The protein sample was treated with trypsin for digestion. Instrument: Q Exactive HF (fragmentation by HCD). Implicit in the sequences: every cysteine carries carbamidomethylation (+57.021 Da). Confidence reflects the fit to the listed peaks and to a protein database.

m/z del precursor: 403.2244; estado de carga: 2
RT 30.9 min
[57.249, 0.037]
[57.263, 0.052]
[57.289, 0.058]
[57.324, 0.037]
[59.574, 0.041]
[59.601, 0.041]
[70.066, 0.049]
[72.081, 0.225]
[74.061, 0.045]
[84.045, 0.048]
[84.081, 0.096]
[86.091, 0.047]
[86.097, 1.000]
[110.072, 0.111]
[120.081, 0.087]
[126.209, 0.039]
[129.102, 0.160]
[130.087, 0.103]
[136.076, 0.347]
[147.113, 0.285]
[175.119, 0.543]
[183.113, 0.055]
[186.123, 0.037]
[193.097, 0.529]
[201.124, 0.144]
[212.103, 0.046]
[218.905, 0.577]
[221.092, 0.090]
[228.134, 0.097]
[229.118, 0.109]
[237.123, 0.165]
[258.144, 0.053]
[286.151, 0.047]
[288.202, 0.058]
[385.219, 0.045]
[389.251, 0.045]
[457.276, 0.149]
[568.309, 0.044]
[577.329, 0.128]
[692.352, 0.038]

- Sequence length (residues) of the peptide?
  Residues: 7.

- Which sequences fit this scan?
  * LDSTTIR | confident, 99%

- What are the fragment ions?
  86.10 L/I immonium, 175.12 y(1), 201.12 a(2), 577.33 y(5), 229.12 b(2), 288.20 y(2), 389.25 y(3), 74.06 T immonium, 692.35 y(6)